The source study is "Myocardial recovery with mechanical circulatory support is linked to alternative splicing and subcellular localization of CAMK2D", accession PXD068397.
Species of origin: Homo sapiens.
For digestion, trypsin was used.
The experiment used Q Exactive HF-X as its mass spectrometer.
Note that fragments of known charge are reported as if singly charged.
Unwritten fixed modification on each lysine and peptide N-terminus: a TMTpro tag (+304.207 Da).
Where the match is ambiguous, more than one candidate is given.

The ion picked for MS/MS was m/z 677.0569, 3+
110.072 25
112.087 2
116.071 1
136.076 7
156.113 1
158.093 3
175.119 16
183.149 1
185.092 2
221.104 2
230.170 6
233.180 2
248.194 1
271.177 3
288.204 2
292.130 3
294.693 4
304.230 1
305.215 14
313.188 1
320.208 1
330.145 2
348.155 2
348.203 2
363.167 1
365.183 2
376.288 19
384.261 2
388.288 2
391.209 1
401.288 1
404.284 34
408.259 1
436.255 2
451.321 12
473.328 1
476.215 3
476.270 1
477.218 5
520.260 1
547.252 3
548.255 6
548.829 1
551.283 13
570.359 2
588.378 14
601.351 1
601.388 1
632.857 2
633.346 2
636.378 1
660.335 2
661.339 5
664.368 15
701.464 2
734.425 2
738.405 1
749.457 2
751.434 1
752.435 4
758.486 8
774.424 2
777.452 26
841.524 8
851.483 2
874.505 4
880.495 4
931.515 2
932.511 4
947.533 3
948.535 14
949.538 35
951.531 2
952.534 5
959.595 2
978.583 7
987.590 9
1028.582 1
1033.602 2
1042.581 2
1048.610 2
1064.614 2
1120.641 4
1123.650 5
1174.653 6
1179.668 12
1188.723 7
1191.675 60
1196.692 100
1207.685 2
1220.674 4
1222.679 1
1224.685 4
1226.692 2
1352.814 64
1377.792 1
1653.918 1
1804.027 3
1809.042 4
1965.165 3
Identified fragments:
451.321 → y1 +K
588.378 → y2 +H
294.693 → y2²⁺
701.464 → y3 +L
758.486 → y4 +G
1042.581 → y6 +HM(+15.99)
436.255 → b1 +M
551.283 → b2 +D
664.368 → b3 +L
777.452 → b4 +L
874.505 → b5 +P
987.590 → b6 +L
841.524 → y5-CH4SO
978.583 → y6-CH4SO
1188.723 → y8-CH4SO
1207.685 → b8-CH4SO
1377.792 → b10-CH4SO
408.259 → a1
636.378 → a3
749.457 → a4
959.595 → a6
110.072 → Imm-H
305.215 → cleaved tag
Peptide matches:
1) MDLLPLHM(+15.99)GLHK: 0.99
Calculated monoisotopic mass: 2028.1510 Da | Share of listed intensity explained: 26% | Source protein: Protein-glutamine gamma-glutamyltransferase 2 (TGM2, P21980) | Protein positions: 652-663 | Observed mass: 2028.149 Da | Stretches of unproven order: H7-M8